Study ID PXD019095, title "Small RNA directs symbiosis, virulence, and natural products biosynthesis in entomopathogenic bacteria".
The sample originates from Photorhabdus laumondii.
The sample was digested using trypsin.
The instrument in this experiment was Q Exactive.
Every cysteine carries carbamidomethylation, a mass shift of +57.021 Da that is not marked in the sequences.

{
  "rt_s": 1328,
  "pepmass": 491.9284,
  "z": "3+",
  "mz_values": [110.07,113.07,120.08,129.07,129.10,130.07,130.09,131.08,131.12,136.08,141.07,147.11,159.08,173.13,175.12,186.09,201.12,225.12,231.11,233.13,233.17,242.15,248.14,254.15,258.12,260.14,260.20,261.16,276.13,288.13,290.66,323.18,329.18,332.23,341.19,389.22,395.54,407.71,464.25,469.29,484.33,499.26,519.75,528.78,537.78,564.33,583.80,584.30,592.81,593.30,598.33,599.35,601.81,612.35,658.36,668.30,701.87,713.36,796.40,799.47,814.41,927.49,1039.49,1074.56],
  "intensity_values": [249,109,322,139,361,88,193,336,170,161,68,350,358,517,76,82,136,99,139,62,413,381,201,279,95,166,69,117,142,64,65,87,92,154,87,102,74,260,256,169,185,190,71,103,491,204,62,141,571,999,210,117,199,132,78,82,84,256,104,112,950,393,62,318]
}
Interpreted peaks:
147.11  y1 +K
332.23  y3 +GK
469.29  y4 +H
598.33  y5 +E
713.36  y6 +D
814.41  y7 +T
407.71  y7++
927.49  y8 +I
464.25  y8++
1074.56  y9 +F
537.78  y9++
601.81  y10++ +Q
658.36  y11++ +I
701.87  y12++ +S
159.08  b2 +AS
129.10  y1-H2O
130.09  y1-NH3
290.66  y5-H2O++
796.40  y7-H2O
528.78  y9-H2O++
592.81  y10-H2O++
593.30  y10-NH3++
141.07  b2-H2O
254.15  b3-H2O
131.08  a2
173.13  int. SI-CO
201.12  int. SI
233.17  int. FI-CO
242.15  int. IQ
248.14  int. QF-CO
261.16  int. FI
276.13  int. QF
323.18  int. HGK
329.18  int. SIQ
389.22  int. IQF
110.07  Imm-H
120.08  Imm-F
Best hit: ASIQFITDEHGKK [secure]
Calculated mass: 1472.7623 Da
Precursor error: +0.7 ppm
Bonds covered: 11 of 12
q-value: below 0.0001
Taxon: Photorhabdus laumondii
Measured neutral mass: 1472.763 Da